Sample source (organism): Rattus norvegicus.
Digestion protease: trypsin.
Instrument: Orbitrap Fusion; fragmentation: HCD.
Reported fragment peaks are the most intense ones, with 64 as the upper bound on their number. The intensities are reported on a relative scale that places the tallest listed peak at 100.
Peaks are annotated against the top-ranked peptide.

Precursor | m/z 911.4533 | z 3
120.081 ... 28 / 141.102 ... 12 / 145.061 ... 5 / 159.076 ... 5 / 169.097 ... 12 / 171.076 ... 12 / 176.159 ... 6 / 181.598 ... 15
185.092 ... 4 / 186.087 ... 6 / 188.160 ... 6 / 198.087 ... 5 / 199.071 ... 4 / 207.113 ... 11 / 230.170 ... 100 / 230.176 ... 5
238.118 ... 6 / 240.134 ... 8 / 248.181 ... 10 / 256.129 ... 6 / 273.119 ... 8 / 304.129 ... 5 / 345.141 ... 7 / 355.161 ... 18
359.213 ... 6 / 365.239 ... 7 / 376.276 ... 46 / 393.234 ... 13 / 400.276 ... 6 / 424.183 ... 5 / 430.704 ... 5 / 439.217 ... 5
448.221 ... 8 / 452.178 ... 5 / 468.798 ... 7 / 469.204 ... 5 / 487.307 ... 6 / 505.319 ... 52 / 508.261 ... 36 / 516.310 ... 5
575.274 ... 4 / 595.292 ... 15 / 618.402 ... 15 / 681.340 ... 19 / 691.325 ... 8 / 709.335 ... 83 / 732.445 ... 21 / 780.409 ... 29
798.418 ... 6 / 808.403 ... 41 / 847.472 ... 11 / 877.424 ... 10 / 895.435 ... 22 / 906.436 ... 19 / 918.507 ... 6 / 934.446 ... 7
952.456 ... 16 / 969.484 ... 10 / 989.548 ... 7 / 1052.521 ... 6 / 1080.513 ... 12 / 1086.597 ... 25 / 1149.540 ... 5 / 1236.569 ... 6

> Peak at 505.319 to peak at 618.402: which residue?
Observed difference: 113.083. Matching residue: leucine or isoleucine (L/I). Residue mass: 113.084.

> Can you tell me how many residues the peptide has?
22 amino acid residues.

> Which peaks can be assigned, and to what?
120.081 is imm F, 141.102 is internal PA-CO, 145.061 is internal SG, 159.076 is internal GT, 169.097 is internal PA, 185.092 is internal SP, 186.087 is internal GQ, 230.170 is whole tag, 238.118 is internal SPA-H2O, 240.134 is internal PAA, 256.129 is internal SPA, 273.119 is internal SGQ, 355.161 is internal PAAD, 365.239 is a_1, 376.276 is y_1, 393.234 is b_1, 469.204 is internal PAADN, 487.307 is y_2-H2O, 505.319 is y_2, 508.261 is b_2, 595.292 is b_3, 618.402 is y_3, 681.340 is a_4, 691.325 is b_4-H2O, 709.335 is b_4, 732.445 is y_4, 780.409 is a_5, 808.403 is b_5, 847.472 is y_5, 877.424 is b_6-H2O, 895.435 is b_6, 918.507 is y_6, 934.446 is b_7-H2O, 952.456 is b_7, 989.548 is y_7, 1052.521 is a_8, 1080.513 is b_8, 1086.597 is y_8, 1149.540 is b_9-H2O, 1236.569 is b_10-H2O

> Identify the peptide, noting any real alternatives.
(tmt)-YDSNVSGQSSFGTSPAADNIEK(tmt)
Probability: 0.99
Alternatives: n/a

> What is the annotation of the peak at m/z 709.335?
The ion at m/z 709.335 is b_4, corresponding to the first 4 residues (YDSN), charge 1+.

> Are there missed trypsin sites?
Zero missed sites.